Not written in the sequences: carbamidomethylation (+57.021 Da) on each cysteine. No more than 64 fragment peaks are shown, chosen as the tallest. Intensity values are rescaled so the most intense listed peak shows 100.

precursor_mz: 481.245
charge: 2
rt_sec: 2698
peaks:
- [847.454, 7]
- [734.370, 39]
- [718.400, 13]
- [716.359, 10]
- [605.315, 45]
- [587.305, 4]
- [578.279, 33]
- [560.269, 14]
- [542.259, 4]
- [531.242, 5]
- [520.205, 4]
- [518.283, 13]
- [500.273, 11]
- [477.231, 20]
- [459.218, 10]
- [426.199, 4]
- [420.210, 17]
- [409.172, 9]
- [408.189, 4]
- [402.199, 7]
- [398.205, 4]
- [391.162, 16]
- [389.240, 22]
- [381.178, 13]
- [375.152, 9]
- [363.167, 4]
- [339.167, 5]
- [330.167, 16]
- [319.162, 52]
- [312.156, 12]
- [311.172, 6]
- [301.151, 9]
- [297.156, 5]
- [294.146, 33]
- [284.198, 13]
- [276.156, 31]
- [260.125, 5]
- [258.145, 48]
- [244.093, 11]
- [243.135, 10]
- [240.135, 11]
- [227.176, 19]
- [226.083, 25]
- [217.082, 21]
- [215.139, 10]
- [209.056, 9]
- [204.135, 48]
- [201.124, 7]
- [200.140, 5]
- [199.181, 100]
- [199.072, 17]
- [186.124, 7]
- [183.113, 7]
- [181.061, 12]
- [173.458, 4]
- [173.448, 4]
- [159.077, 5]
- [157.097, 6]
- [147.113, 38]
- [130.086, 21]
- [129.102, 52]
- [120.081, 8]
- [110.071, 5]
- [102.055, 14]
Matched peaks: 147.11 (y1 +K) | 276.16 (y2 +E) | 389.24 (y3 +I) | 518.28 (y4 +E) | 605.32 (y5 +S) | 718.40 (y6 +L) | 244.09 (b2 +EN) | 129.10 (y1-H2O) | 130.09 (y1-NH3) | 258.15 (y2-H2O) | 500.27 (y4-H2O) | 587.31 (y5-H2O) | 226.08 (b2-H2O) | 339.17 (b3-H2O) | 426.20 (b4-H2O) | 102.06 (a1) | 312.16 (int(LSE-H2O)) | 330.17 (int(LSE))
Candidates: {"ENLSEIEK": "70%", "ENISELEK": "25%"}

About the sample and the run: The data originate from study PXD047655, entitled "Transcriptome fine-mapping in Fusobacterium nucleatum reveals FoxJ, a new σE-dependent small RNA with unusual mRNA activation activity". Source species: Fusobacterium nucleatum subsp. nucleatum ATCC 23726. The peptides come from proteins digested with trypsin. Mass spectrometer: Orbitrap Fusion. Fragmentation method: HCD.